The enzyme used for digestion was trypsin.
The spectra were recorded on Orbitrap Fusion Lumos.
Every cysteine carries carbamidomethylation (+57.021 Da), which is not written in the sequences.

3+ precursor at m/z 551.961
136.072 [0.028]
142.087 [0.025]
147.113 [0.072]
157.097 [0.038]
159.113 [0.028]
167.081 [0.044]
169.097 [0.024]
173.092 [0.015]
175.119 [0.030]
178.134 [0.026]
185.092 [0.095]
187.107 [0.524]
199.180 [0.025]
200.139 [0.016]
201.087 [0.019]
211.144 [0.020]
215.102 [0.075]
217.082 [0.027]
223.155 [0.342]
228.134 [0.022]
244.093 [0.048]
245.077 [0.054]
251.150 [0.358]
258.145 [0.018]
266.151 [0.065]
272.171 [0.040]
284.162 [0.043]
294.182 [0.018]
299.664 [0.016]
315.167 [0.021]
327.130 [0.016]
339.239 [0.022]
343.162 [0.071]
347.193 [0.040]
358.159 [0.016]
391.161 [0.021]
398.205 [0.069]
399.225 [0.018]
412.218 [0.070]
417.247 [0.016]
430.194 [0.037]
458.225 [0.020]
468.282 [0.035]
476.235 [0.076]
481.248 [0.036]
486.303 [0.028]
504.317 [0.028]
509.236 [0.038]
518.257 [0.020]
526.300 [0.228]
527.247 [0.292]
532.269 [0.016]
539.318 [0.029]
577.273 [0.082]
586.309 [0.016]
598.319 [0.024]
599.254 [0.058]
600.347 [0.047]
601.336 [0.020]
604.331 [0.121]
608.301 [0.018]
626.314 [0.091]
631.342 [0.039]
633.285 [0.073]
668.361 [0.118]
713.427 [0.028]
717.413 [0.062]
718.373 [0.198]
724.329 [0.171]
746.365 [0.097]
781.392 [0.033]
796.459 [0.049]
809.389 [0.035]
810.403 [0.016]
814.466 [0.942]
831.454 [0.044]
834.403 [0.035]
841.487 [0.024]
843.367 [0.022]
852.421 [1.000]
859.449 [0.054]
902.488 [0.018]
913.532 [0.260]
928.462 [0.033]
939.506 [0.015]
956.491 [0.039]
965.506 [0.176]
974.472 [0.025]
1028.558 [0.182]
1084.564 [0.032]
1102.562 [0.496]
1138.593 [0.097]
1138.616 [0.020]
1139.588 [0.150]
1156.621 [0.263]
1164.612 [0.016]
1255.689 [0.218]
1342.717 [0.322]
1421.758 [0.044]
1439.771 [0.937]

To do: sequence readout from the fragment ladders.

The neutral mass calculated from the precursor m/z 551.961 and charge 3+ is 1652.861 Da.

y-ion ladder, read starting at the C-terminus, from H2O plus a proton (19.018):
y1 147.113: +128.095 = K
y3 347.193: +200.080 = possibly A + E (order not shown)
y4 476.235: +129.042 = E
y5 604.331: +128.096 = K
y6 717.413: +113.082 = L/I
y7 814.466: +97.053 = P
y8 913.532: +99.066 = V
y9 1028.558: +115.026 = D
y10 1156.621: +128.063 = Q
y11 1255.689: +99.068 = V
y12 1342.717: +87.028 = S
y13 1439.771: +97.054 = P
Remainder from the last y ion to MH+: 214.10 = possibly D + V (order not shown)

b series | from N-terminus | start H+ (1.007):
b2 215.102: +214.095 = possibly D + V (order not shown)
b? 626.314: +411.212 = an unread stretch

Together the steps give <214.095>PSVQDVPLKE<200.080>K, with each open stretch written as its mass. L = Leu or Ile.

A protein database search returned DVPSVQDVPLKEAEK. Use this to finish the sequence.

The gap of 214.095 is DV, calculated 214.095.
The gap of 200.080 is AE, calculated 200.080.
The whole peptide comes to 1652.862 Da, against 1652.861 measured.

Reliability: 99%
Labelled peaks:
y1 +K	147.11
y3 +AE	347.19
y4 +E	476.24
y5 +K	604.33
y6 +L	717.41
y7 +P	814.47
y8 +V	913.53
y9 +D	1028.56
y10 +Q	1156.62
y11 +V	1255.69
y12 +S	1342.72
y13 +P	1439.77
b2 +DV	215.10
b6	626.31
y2-H2O	258.15
y4-H2O	458.23
y7-H2O	796.46
y7-NH3²⁺	399.23
y10-H2O	1138.62
y10-NH3	1139.59
y13-H2O	1421.76
b6-H2O	608.30
a2	187.11
a3	284.16
a6	598.32
internal PS-CO	157.10
internal PS-H2O	167.08
internal EA-CO	173.09
internal PS	185.09
internal VQ-CO	200.14
internal EA	201.09
internal PL	211.14
internal VQ	228.13
internal QD	244.09
internal SVQ	315.17
internal PLK	339.24
internal VQD	343.16
internal PSVQ	412.22
internal SVQD	430.19
internal PLKE	468.28
internal PSVQD	527.25
internal PLKEA	539.32
internal PLKEAE	668.36